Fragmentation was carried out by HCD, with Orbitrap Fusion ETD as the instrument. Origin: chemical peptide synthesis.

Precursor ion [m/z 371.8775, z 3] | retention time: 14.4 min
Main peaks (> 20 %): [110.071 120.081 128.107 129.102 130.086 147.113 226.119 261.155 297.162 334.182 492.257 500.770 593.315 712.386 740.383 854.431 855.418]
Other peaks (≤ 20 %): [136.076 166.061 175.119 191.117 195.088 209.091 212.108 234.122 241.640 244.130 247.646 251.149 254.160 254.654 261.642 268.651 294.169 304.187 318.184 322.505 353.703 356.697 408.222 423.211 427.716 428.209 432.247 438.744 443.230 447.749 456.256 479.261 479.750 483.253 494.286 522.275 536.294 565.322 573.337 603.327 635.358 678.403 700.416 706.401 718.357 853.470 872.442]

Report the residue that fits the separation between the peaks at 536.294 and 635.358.
With a residue mass of 99.068, valine (V) matches the gap of 99.064.

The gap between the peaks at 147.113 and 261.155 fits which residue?
Gap of 114.042 observed, consistent with residue mass 114.043 for asparagine (N).

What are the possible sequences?
IHREVAFNK
Chance of being right: 99%

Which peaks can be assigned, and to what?
110.071 Imm-H, 120.081 Imm-F, 129.102 y1-H2O, 130.086 y1-NH3, 147.113 y1, 244.130 y2-NH3, 251.149 b2, 261.155 y2, 268.651 b4 2+, 318.184 b5 2+, 334.182 y8 3+, 353.703 b6 2+, 408.222 y3, 423.211 internal HRE, 456.256 internal REVA, 479.261 y4, 492.257 y8-NH3 2+, 500.770 y8 2+, 522.275 internal HREV, 536.294 b4, 635.358 b5, 678.403 a6, 706.401 b6, 853.470 b7